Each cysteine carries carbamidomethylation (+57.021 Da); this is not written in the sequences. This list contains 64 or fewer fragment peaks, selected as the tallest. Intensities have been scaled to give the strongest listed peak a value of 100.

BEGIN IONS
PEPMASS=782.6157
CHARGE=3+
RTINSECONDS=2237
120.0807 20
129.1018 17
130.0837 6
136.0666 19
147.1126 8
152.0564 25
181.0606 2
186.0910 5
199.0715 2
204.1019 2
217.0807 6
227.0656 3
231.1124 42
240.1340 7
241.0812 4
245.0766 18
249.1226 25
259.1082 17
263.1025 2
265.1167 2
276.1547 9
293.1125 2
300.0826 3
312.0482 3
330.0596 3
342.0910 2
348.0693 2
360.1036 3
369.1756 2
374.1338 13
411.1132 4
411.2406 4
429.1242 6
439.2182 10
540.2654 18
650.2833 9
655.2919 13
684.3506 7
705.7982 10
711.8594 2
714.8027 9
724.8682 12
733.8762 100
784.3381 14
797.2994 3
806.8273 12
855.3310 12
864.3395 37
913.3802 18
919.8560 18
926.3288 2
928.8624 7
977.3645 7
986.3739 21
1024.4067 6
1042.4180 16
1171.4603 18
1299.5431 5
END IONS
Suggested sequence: EFDEDS(ph)DEKEEEEDTYEK
Match confidence: firm
Formula: C93H133N20O49P | Calculated mass: 2344.8268 Da | Error: -0.6 ppm | Intensity explained: 55% | Backbone bonds with an ion: 11 of 17 | Taxon: Homo sapiens | Order taken from the database: E1-D7
Interpreted peaks:
- imm F, 120.0807
- y1-18, 129.1018
- y1-17, 130.0837
- y1, 147.1126
- int. DT-18, 199.0715
- int. DT, 217.0807
- int. DE-18, 227.0656
- int. DE, 245.0766
- a2, 249.1226
- b2-18, 259.1082
- int. FD, 263.1025
- int. TY, 265.1167
- y2, 276.1547
- int. YE, 293.1125
- int. DED-18, 342.0910
- int. DED, 360.1036
- b3-18, 374.1338
- y3, 439.2182
- y4, 540.2654
- y10^2, 650.2833
- y5, 655.2919
- y11-18^2, 705.7982
- y11^2, 714.8027
- y6, 784.3381
- y13-98^2, 806.8273
- y14-98^2, 864.3395
- y7, 913.3802
- y15-98^2, 928.8624
- y16-98^2, 986.3739
- y8-18, 1024.4067
- y8, 1042.4180
- y9, 1171.4603

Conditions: The sample originates from Homo sapiens. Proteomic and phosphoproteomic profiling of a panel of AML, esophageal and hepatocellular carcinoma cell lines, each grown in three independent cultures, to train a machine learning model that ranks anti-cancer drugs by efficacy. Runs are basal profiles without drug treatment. Experimental condition: material: cancer cell line. Proteolysis: trypsin. Data acquired on Q Exactive Plus.